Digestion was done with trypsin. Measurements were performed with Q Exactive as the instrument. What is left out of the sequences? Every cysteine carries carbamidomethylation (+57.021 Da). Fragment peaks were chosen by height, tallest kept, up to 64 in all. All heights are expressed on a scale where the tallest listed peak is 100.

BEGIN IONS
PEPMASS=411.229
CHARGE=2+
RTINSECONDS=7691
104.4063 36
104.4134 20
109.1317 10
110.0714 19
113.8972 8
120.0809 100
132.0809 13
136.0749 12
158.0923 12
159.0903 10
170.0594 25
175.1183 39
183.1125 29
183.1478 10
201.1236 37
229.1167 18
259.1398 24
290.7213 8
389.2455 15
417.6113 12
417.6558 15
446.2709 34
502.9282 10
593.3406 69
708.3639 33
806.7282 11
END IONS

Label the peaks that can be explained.
y1+ at 175.1183 | y3+ at 389.2455 | y4+ at 446.2709 | y5+ at 593.3406 | y6+ at 708.3639 | b2+ at 229.1167 | y1-NH3+ at 158.0923 | y2-NH3+ at 259.1398 | a2+ at 201.1236 | imm. F at 120.0809

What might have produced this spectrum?
LDFGLTR (0.99)

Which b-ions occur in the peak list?
b2.

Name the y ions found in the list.
y1, y3, y4, y5 and y6.

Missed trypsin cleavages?
No.